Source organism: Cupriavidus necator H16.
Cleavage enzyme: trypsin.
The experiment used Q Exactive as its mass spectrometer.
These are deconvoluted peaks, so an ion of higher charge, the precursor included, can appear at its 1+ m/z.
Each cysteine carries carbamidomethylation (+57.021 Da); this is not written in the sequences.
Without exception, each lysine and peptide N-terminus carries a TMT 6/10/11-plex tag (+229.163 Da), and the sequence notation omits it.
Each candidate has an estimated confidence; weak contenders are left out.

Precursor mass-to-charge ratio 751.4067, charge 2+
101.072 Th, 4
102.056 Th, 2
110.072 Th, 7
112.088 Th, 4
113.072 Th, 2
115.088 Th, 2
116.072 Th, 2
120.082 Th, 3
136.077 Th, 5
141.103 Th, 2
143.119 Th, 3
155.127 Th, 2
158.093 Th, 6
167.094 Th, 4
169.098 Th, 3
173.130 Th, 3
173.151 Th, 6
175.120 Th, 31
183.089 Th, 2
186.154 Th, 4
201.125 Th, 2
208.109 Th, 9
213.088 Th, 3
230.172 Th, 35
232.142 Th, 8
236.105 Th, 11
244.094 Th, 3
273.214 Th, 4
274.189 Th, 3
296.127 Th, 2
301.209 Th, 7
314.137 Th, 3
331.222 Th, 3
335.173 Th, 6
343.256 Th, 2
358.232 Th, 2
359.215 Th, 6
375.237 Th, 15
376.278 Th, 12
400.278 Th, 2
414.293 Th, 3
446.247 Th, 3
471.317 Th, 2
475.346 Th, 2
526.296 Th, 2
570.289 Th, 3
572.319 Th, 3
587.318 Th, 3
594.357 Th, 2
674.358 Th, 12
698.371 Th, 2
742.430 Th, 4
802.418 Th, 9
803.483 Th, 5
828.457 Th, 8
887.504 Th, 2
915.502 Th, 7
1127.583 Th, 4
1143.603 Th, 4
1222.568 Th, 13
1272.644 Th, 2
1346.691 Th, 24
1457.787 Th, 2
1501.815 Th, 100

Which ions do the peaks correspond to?
y1 175.120, y2 274.189, y3 375.237, y5 587.318, y7 828.457, y10 1143.603, b1 359.215, b2 446.247, b4 674.358, b5 802.418, b6 915.502, b8 1127.583, y1-NH3 158.093, y5-NH3 570.289, a1 331.222, a6 887.504, precursor 1501.815, internal PDT-H2O 296.127, internal PDT 314.137, imm. Q 101.072, imm. E 102.056, imm. R-NH3 112.088, intact tag 230.172

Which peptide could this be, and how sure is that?
ESLDQLPDTVR (99%)

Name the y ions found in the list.
y1, y2, y3, y5, y7 and y10.

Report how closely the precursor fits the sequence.
Theory gives m/z 751.4066; the error is then +0.1 ppm.